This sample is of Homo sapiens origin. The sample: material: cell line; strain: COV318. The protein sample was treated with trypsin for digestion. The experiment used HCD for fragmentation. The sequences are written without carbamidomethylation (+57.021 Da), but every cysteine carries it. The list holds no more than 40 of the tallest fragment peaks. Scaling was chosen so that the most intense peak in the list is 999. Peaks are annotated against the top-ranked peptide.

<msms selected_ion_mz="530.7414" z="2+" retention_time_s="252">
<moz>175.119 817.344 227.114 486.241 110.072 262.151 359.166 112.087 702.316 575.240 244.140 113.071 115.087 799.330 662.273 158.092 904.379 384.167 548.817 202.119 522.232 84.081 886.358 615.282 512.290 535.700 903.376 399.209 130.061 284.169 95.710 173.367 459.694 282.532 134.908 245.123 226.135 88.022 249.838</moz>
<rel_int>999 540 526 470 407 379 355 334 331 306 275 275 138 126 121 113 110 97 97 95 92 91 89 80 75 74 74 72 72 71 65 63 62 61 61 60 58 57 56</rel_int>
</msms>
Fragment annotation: y1+ +R (175.119) | y2+ +S (262.151) | y3+ +H (399.209) | y4+ +S (486.241) | y5+ +E (615.282) | y6+ +S (702.316) | y7+ +D (817.344) | b2+ +SR (244.140) | b3+ +D (359.166) | b5+ +SE (575.240) | b6+ +S (662.273) | b7+ +H (799.330) | b8+ +S (886.358) | y1-NH3+ (158.092) | y2-NH3+ (245.123) | b2-NH3+ (227.114) | p-NH3++ (522.232) | Imm-H (110.072) | Imm-R-NH3 (112.087)
Hits:
  SRDSESHSR - firm, 99%
Modifications: none | Source protein: Scaffold attachment factor B1 (SAFB, Q15424) | Location: 614-622 | Protein's organism: Homo sapiens | Precursor neutral mass: 1059.468 Da | Residues whose order the peaks leave open: S1-R2